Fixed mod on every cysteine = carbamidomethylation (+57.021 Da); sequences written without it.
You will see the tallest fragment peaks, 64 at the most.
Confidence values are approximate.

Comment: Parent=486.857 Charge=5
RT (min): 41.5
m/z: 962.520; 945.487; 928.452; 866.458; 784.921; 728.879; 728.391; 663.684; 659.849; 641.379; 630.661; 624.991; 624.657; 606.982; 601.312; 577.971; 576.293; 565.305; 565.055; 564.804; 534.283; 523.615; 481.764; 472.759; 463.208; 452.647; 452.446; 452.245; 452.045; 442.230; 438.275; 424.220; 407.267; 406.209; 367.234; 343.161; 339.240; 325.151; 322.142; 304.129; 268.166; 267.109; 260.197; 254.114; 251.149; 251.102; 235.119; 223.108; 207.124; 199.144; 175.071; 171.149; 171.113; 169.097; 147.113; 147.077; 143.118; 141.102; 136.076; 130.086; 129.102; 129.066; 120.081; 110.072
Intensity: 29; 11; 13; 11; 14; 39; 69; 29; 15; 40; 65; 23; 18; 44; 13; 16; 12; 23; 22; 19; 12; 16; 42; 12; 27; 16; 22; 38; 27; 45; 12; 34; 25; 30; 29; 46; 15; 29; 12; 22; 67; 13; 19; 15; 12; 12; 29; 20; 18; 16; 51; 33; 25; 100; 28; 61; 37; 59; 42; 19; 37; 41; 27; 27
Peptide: SSPAVVASYLHEVQPHSPHFLK
Confidence in the match: 0.99
Close rivals: none
PTMs: none; Chemical formula: C112H168N30O31; Intensity explained: 79%; Bond coverage: 13 of 21; Protein match: KN motif and ankyrin repeat domain-containing protein 4 (KANK4, Q5T7N3); Protein positions: 793-814; Taxon: Homo sapiens; Measured neutral mass: 2429.249 Da; Residues whose order the peaks leave open: P3-A4, L10-H11, E12-Q14, P15-S17, P18-H19
Annotated peaks: 169.097 (internal PA) | 268.166 (internal PAV) | 630.661 (y16^3) | 147.077 (a2) | 141.102 (internal PA-CO) | 175.071 (b2) | 343.161 (b4) | 442.230 (b5) | 606.982 (y15^3) | 481.764 (y8^2) | 136.076 (immonium Y) | 641.379 (y5) | 452.245 (y20^5 M+1) | 143.118 (internal AV-CO) | 129.102 (y1-H2O) | 424.220 (b5-H2O) | 171.149 (internal VV-CO) | 962.520 (y8) | 367.234 (internal PAVV) | 325.151 (b4-H2O) | 663.684 (y17^3) | 235.119 (internal PH) | 147.113 (y1) | 452.045 (y20^5) | 110.072 (immonium H) | 120.081 (immonium F) | 407.267 (y3) | 171.113 (internal AV) | 304.129 (internal ASY-H2O) | 452.446 (y20^5 M+2) | 223.108 (internal SY-CO) | 260.197 (y2) | 130.086 (y1-NH3) | 207.124 (internal PH-CO) | 199.144 (internal VV) | 523.615 (y13^3) | 577.971 (y14^3) | 452.647 (y20^5 M+3) | 659.849 (y11^2) | 254.114 (b3-H2O) | 784.921 (y13^2) | 267.109 (internal HE) | 322.142 (internal ASY) | 472.759 (y8-H2O^2) | 251.102 (internal SY) | 251.149 (internal LH) | 866.458 (y14^2) | 945.487 (y16^2)

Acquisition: Taxonomy: Homo sapiens. Fragmentation by HCD.